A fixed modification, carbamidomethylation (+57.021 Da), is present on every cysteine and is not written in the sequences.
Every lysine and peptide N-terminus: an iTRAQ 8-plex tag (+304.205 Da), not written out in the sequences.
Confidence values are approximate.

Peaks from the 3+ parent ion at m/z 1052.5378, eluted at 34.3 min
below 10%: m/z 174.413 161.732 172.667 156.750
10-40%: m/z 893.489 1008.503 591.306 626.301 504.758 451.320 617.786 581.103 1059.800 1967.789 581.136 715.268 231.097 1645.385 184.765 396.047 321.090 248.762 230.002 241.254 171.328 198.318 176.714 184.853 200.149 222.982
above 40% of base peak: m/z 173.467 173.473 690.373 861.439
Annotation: 451.320 y1 | 893.489 y5 | 591.306 b3 | 690.373 b4 | 861.439 b6 | 1008.503 b7
Best match: DGNVGNFNETEQILLAENPESEK
Confidence in the match: good
Close rivals: nothing close
Intensity explained: 28%; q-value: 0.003; Source protein: Phosphatidylinositol-3-phosphatase SAC1 (SAC1, P32368); Location: 224-246; Observed mass: 3154.592 Da; Order not fixed by the main ion series: D1-N3, G5-N6, N8-N18, P19-E22

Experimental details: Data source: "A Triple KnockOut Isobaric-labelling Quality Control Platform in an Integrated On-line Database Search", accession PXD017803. The sample was taken from Saccharomyces cerevisiae. Protein cleavage by trypsin. Fragmentation mode: HCD.